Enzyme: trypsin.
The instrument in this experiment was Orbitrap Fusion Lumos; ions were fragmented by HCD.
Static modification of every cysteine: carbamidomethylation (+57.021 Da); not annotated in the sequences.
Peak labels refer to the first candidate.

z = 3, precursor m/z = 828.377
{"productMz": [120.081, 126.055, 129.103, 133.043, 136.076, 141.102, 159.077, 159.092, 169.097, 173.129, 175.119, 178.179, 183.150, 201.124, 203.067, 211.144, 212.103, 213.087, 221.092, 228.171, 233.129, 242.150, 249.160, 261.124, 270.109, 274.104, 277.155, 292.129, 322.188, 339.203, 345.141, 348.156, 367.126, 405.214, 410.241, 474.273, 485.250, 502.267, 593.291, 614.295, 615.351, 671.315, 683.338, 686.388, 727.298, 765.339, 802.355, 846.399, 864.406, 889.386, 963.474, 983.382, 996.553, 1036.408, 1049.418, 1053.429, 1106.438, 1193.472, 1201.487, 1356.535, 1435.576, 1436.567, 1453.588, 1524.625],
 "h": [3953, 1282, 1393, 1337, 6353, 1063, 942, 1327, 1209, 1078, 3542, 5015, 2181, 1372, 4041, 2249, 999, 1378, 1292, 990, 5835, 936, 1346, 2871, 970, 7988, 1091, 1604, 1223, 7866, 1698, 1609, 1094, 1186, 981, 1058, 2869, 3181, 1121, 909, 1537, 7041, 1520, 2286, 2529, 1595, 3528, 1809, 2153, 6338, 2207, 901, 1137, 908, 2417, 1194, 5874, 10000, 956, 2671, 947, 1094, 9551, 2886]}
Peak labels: 175.12: y1, 322.19: y2, 485.25: y3, 614.30: y4, 671.32: y5, 802.36: y6, 889.39: y7, 1049.42: y8, 1106.44: y9, 1193.47: y10, 1356.54: y11, 1453.59: y12, 727.30: y12²⁺, 1524.63: y13, 203.07: b2, 274.10: b3, 345.14: b4, 683.34: b7, 846.40: b8, 1435.58: y12-H2O, 1436.57: y12-NH3, 141.10: int AP-CO, 169.10: int AP, 183.15: int PL-CO, 211.14: int PL, 233.13: int PY-CO, 242.15: int LQ, 249.16: int YL-CO, 261.12: int PY, 277.16: int YL, 292.13: int QY, 339.20: int PLQ, 348.16: int PYS, 405.21: int LQY, 410.24: int APLQ, 502.27: int PLQY, 615.35: int PLQYL, 686.39: int PLQYLA, 120.08: immonium F, 133.04: immonium C(cam), 136.08: immonium Y
Top candidate: SDAAPLQYLAPYSGCSMGEYFR
Probability: 99%
Chemical formula: C110H159N27O35S2; Matched intensity: 80%; Bond coverage: 18 of 21; Neutral mass: 2482.109 Da; Stretches of unproven order: S1-D2, P5-Q7